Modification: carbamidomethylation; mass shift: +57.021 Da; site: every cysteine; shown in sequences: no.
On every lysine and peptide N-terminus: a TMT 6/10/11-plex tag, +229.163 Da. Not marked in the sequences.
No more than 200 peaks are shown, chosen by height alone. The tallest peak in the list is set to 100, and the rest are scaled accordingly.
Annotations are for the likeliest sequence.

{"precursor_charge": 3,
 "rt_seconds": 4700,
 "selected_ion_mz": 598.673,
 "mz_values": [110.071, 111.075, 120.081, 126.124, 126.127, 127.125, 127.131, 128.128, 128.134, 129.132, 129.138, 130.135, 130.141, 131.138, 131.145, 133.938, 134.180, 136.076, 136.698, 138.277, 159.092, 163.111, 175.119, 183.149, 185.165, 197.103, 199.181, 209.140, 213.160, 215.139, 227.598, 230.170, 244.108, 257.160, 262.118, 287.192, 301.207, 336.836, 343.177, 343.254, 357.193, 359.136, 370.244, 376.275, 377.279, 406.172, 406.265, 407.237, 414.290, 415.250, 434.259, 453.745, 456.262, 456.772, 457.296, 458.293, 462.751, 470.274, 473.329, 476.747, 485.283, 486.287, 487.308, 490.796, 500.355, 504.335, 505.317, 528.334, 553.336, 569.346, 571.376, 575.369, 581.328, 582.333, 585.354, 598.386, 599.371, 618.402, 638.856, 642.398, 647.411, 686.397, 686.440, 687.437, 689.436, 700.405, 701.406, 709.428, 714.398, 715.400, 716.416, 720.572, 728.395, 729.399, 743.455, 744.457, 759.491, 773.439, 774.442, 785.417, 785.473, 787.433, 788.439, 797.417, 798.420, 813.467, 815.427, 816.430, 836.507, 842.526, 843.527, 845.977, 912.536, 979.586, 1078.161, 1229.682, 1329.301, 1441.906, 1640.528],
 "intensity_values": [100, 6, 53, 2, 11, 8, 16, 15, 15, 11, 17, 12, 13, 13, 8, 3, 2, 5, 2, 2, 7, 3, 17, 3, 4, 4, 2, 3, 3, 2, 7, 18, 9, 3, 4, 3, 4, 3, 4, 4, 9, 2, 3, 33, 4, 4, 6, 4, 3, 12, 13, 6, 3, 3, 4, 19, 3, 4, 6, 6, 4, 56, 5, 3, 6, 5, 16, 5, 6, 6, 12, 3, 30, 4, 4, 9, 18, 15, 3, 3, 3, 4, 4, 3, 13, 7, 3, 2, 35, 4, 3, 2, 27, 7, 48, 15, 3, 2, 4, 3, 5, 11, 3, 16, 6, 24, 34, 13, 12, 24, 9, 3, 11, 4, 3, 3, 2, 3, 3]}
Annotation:
mz,ion
110.071,H immonium
111.075,H immonium isotope
120.081,F immonium
126.124,reporter
126.127,reporter
127.125,reporter
127.131,reporter
128.128,reporter
128.134,reporter
129.132,reporter
129.138,reporter
130.135,reporter
130.141,reporter
131.138,reporter
131.145,reporter
159.092,W immonium
175.119,y1
185.165,internal-LV-CO
213.160,internal-LV
230.170,tag ion
244.108,internal-GW
257.160,y2-NH3
287.192,b1
343.177,internal-VGW
357.193,internal-GWL
370.244,y3-NH3
406.265,a2
434.259,b2
470.274,internal-GWLL
476.747,b6++
500.355,y4
553.336,a3
581.328,b3
582.333,b3 isotope
686.440,y5
700.405,a4
701.406,a4 isotope
728.395,b4
729.399,b4 isotope
743.455,y6
744.457,y6 isotope
787.433,a5
788.439,a5 isotope
797.417,b5-H2O
798.420,b5-H2O isotope
815.427,b5
816.430,b5 isotope
842.526,y7
843.527,y7 isotope
979.586,y8
Likeliest peptide: GFFFSHVGWLLVR, probability 99%
Matched intensity: 59% | Bond coverage: 10 of 12 | Precursor neutral mass: 1792.997 Da | Order not fixed by the main ion series: L10-V12
Likely interfering peptide: EPLFGISTGNIITGLAAGAK (4+, m/z 597.85): y1 376.275, b2 456.262, y3 504.335, b3 569.346, y4 575.369, b4 716.416, y6 759.491, b5 773.439

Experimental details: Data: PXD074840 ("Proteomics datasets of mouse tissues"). In terms of species, the sample is from Mus musculus. Sample details: strain: C57BL/6N; sex: male and female mixed in TMT set. Digestion protease: trypsin. The mass spectrometer used was Orbitrap Exploris 240, with HCD as the fragmentation method.